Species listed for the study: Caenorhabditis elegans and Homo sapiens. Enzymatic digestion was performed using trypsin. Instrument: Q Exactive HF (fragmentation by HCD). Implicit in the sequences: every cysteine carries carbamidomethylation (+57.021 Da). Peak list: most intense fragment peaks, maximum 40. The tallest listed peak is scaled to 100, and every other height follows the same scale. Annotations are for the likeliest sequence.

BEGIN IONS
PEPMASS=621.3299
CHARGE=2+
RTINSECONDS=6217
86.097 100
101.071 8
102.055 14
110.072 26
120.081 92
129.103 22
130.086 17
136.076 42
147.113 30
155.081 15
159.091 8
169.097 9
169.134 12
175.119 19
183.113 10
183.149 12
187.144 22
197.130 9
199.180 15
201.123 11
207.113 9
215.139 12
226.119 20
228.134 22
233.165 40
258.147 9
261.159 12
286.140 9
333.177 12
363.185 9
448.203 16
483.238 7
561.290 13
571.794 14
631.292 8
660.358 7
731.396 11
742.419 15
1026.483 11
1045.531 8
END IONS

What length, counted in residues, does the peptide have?
Number of residues: 12.

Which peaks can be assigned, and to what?
147.113	y1+
333.177	y3+
448.203	y4+
561.290	y5+
660.358	y6+
731.396	y7+
1045.531	y10+
571.794	y11++
197.130	b2+
129.103	y1-H2O+
130.086	y1-NH3+
258.147	y2-H2O+
169.134	a2+
226.119	int(PGA)
286.140	int(LN[Deamidated]G)
483.238	int(PGAWA)
86.097	immonium L/I
102.055	immonium E
159.091	immonium W

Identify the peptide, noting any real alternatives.
VPGAWAVLN[Deamidated]GEK, probability 99%

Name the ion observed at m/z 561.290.
That peak, m/z 561.290, is y5+: the last 5 residues (LNGEK), charge 1+.

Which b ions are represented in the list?
b2.

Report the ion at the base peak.
m/z 86.097 represents immonium L/I, namely the immonium ion of leucine or isoleucine.

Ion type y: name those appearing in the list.
y1, y3, y4, y5, y6, y7, y10 and y11.